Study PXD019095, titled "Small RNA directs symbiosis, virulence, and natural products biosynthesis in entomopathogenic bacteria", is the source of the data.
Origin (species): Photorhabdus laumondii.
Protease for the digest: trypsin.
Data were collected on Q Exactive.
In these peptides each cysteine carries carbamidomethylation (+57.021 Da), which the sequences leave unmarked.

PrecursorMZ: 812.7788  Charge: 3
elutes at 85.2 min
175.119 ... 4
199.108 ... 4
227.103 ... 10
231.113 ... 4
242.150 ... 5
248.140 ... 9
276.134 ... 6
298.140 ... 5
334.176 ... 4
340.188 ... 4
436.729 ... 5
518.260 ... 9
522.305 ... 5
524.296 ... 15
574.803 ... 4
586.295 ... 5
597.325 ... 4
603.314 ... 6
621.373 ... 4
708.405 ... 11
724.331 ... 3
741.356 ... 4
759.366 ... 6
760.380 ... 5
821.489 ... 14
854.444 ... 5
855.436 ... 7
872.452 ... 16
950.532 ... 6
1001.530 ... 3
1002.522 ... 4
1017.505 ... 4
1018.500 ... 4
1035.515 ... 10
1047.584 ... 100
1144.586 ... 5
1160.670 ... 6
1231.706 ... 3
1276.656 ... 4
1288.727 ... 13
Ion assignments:
175.119: y1+
522.305: y4+
621.373: y5+
708.405: y6+
821.489: y7+
950.532: y8+
1047.584: y9+
524.296: y9++
1160.670: y10+
1231.706: y11+
1288.727: y12+
276.134: b2+
759.366: b7+
872.452: b8+
1035.515: b9+
1276.656: b12+
741.356: b7-H2O+
854.444: b8-H2O+
1017.505: b9-H2O+
248.140: a2+
199.108: internal PE-CO
227.103: internal PE
242.150: internal LGA
298.140: internal PAE
334.176: internal YLG
340.188: internal LPE
597.325: internal PAESVL
760.380: b7+ iso1
1018.500: b9-H2O+ iso1
Rank 1: QFPAESVLYLGALPELSVSFLR
Confidence: very high, 99%
Molecular formula: C115H178N26O32
Calculated mass: 2435.3100 Da
Precursor error: +1.9 ppm
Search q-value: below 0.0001
Protein match: Catabolite repressor/activator (cra, A0A6L9JHL9)
Position in protein: 176-197
Species: Photorhabdus laumondii